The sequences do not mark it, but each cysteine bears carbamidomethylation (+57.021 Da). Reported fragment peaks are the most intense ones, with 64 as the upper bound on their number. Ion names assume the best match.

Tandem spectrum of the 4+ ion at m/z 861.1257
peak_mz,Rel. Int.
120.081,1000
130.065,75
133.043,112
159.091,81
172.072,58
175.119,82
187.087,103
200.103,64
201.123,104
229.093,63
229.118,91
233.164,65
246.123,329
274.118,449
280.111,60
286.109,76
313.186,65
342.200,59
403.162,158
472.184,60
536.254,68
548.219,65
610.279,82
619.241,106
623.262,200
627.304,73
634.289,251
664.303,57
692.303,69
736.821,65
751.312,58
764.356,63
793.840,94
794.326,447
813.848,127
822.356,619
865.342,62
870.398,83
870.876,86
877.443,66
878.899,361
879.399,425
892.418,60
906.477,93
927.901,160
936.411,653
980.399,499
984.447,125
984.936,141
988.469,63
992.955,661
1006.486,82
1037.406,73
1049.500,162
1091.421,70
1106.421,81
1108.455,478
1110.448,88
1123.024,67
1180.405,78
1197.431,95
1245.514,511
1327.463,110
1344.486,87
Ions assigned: 175.12 = y1, 634.29 = y6, 794.33 = y7, 980.40 = y8, 1108.46 = y9, 1245.51 = y10, 623.26 = y10^2, 736.82 = y12^2, 793.84 = y13^2, 822.36 = y14^2, 878.90 = y15^2, 936.41 = y16^2, 992.96 = y17^2, 1049.50 = y18^2, 1123.02 = y19^2, 274.12 = b2, 403.16 = b3, 751.31 = b6, 865.34 = b7, 1037.41 = b9, 1197.43 = b10, 1344.49 = b11, 1091.42 = y9-NH3, 813.85 = y14-NH3^2, 870.40 = y15-NH3^2, 927.90 = y16-NH3^2, 984.45 = y17-NH3^2, 472.18 = b4-H2O, 619.24 = b5-H2O, 1180.41 = b10-NH3, 1327.46 = b11-NH3, 246.12 = a2, 172.07 = int NG, 201.12 = int LD-CO, 229.09 = int NN, 229.12 = int LD, 342.20 = int ILD, 120.08 = imm(F), 133.04 = imm(C(cam)), 159.09 = imm(W), 879.40 = y15^2 M+1
Possible identities: {"SWESFNNGDCFILDLGNNIHQWCGSNSNR": "almost certain"}
Modifications: only the fixed ones | Formula: C146H209N45O49S2 | Mass error: +1.4 ppm | Bonds covered: 19 of 28 | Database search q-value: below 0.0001 | From protein: Gelsolin (GSN, P06396) | Measured neutral mass: 3440.474 Da | Order not shown by the fragments: S1-W2, S4-N6, G8-D9, N18-I19, G24-N28

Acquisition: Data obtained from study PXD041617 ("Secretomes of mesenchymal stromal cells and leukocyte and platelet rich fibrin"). The sample was prepared from Homo sapiens. Conditioned media (48 h supplement-free culture or L-PRF), 3 kDa ultrafiltration, BCA assay, 10 µg protein trypsin digested; 0.5 µg peptides on Ultimate 3000 nano-LC with Orbitrap Exploris 480, label-free quantitation. Recorded for this sample: material: L-PRF conditioned medium; extract: conditioned medium, 3 kDa ultrafiltration. Protein digestion was performed with trypsin. Peptides were fragmented with HCD.